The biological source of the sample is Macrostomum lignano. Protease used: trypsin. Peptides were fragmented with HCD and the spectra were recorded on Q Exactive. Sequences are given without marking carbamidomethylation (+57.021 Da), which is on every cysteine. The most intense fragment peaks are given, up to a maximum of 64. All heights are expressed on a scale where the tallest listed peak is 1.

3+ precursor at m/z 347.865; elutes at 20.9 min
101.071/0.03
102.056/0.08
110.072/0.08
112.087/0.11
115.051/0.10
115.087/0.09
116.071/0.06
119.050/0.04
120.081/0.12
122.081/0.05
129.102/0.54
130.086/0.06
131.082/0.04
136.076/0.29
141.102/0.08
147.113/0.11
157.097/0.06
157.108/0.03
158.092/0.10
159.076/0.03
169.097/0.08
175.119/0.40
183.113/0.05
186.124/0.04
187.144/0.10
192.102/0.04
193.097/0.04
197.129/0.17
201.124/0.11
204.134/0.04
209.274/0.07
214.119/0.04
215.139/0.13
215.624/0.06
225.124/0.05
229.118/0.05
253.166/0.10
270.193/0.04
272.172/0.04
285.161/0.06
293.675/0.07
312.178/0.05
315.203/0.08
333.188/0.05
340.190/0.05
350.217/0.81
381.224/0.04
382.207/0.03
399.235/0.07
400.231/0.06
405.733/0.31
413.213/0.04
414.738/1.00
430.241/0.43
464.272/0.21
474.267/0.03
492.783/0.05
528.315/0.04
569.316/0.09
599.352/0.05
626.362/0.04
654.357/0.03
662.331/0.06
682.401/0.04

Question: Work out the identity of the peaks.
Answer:
175.119	y1 +R
333.188	y3 +SA
430.241	y4 +P
215.624	y4^2
293.675	y5^2 +R
350.217	y6^2 +I
414.738	y7^2 +E
464.272	y8^2 +V
492.783	y9^2 +G
115.051	b2 +GG
214.119	b3 +V
157.108	y1-18
158.092	y1-17
413.213	y4-17
569.316	y5-17
285.161	y5-17^2
682.401	y6-17
405.733	y7-18^2
186.124	a3
129.102	int(GV-28)
131.082	int(SA-28)
157.097	int(GV)
159.076	int(SA)
201.124	int(VE-28)
229.118	int(VE)
270.193	int(IR)
381.224	int(EIR-18)
399.235	int(EIR)
102.056	E immonium
112.087	R-17 immonium

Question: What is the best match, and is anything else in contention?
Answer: {"GGVEIRPSAR": "confident"}

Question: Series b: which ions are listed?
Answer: b2 and b3.

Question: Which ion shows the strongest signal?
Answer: What appears at m/z 414.738 is y7^2, namely the last 7 residues (EIRPSAR), charge 2+.

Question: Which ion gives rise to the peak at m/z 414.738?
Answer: m/z: 414.738 | Ion: y7^2 | Description: the last 7 residues (EIRPSAR), charge 2+